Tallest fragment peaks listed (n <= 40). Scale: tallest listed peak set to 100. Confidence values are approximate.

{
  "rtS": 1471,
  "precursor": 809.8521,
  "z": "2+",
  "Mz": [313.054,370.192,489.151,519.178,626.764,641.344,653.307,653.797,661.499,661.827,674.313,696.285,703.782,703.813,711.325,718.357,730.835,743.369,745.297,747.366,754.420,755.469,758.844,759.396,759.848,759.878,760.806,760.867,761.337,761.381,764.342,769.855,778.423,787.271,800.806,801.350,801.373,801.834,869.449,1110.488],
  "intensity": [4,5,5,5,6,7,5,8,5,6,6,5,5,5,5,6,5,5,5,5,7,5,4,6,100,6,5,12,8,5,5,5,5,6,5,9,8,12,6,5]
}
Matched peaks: y3 at 519.178; y10++ at 696.285; b5 at 641.344; b6 at 754.420; precursor-H3PO4++ at 760.867; precursor-NH3++ at 801.350
Call: NLRQELEGC(cam)Y(ph)EK
How sure: 0.90
Precursor error: +2.4 ppm
Bond coverage: 4 of 11
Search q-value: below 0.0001
Measured neutral mass: 1617.690 Da

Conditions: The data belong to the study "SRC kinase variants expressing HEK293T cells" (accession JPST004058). The sample originates from Homo sapiens. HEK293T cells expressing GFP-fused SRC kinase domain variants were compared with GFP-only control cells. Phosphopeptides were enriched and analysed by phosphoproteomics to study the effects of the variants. Digest: trypsin.